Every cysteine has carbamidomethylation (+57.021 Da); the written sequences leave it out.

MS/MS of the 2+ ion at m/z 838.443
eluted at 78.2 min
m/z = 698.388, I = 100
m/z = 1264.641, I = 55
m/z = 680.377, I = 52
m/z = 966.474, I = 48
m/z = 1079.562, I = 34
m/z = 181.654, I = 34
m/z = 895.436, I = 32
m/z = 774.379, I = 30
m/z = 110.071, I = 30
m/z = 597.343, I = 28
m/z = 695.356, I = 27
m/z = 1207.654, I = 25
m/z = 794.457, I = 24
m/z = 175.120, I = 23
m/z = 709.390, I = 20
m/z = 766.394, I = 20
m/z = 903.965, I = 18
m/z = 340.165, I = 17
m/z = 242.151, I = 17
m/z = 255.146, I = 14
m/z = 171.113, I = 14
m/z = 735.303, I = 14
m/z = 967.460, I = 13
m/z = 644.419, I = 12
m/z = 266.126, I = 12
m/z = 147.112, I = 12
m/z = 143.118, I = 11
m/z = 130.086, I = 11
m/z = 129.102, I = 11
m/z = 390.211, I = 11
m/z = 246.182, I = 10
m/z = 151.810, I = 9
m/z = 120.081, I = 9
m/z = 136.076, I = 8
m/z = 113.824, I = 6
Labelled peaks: 175.120: y1+ +R, 390.211: y3+ +SQ, 695.356: y6+ +YAA, 766.394: y7+ +A, 895.436: y8+ +E, 966.474: y9+ +A, 1079.562: y10+ +L, 1264.641: y12+ +GQ, 171.113: b2+ +AV, 597.343: b6+, 143.118: a2+, 136.076: imm. Y
Putative peptide: AVLQGQLAEAYAASQR [99%]
Modifications: none
Elemental formula: C72H118N22O24
Calculated monoisotopic mass: 1674.8689 Da
Intensity explained: 38%
Bonds covered: 9 of 15
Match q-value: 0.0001
Protein match: Methyltransferase domain-containing protein (Rv2423, P71925)
Position in protein: 70-85

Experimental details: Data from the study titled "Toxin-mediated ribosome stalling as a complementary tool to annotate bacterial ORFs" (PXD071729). In terms of species, the sample is from Mycobacterium tuberculosis H37Rv. Digestion: trypsin. Spectra from Orbitrap Eclipse.